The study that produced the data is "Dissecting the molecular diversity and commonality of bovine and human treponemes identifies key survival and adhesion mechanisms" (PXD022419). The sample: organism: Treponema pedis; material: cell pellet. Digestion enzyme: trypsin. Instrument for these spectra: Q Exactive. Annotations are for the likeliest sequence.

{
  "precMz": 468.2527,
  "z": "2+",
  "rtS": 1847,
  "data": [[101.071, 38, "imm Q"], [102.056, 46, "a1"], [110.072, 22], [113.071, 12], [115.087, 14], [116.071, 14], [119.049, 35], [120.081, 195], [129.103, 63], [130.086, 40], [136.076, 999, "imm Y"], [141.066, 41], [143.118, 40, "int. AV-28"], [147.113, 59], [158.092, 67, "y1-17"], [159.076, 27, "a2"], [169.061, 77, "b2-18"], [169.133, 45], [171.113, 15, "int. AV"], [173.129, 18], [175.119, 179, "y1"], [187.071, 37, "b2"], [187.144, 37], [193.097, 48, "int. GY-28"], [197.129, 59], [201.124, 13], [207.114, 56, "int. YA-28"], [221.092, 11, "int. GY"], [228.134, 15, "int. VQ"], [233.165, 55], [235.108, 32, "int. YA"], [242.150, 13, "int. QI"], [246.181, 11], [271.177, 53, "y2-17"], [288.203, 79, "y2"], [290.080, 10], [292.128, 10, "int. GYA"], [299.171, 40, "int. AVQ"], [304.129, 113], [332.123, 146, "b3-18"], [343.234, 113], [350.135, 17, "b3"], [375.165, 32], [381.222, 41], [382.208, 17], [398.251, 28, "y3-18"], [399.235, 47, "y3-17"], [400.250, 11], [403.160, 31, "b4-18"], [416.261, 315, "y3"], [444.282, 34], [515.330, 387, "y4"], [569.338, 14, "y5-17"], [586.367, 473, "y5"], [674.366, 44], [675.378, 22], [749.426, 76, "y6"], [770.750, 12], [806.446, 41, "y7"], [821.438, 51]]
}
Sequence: EGYAVQIR
Confidence: 99%
Modified residues: none
Monoisotopic mass: 934.4872 Da
Explained intensity: 74%
Bonds covered: 7 of 7
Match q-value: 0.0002
Source protein: Basic membrane protein (TPE_2259, S6A1J5)
Residues: 234-241